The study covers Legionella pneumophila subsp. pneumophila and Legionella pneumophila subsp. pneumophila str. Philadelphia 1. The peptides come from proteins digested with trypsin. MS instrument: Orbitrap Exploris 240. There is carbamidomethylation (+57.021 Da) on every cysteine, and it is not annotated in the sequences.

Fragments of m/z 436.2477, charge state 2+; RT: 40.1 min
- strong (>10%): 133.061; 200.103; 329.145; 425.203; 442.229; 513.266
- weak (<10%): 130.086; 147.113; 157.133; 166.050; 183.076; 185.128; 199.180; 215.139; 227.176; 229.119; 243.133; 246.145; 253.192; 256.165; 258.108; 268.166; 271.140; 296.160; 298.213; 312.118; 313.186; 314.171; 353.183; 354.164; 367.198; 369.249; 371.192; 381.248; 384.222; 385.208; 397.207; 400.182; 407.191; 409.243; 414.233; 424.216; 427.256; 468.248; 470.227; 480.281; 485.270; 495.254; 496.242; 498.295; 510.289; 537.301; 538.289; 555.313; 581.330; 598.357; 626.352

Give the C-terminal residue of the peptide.
Asparagine, symbol N.

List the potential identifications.
- AQEIALIN (99%)

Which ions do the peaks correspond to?
133.061 y(1)
157.133 int IA-28
183.076 b(2)-17
185.128 int IA
199.180 int LI-28
200.103 b(2)
215.139 int EI-28
227.176 int LI
229.119 y(2)-17
243.133 int EI
246.145 y(2)
258.108 int QE
296.160 int EIA-18
298.213 int IAL
312.118 b(3)-17
314.171 int EIA
329.145 b(3)
353.183 int QEI-18
371.192 int QEI
414.233 a(4)
424.216 b(4)-18
425.203 b(4)-17
427.256 int EIAL
442.229 b(4)
485.270 a(5)
495.254 b(5)-18
496.242 b(5)-17
513.266 b(5)
598.357 a(6)
626.352 b(6)

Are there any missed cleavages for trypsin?
The peptide contains none.

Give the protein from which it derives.
Propionyl CoA carboxylase beta subunit (lpg1827, Q5ZUH1, Legionella pneumophila), residues 128 to 135.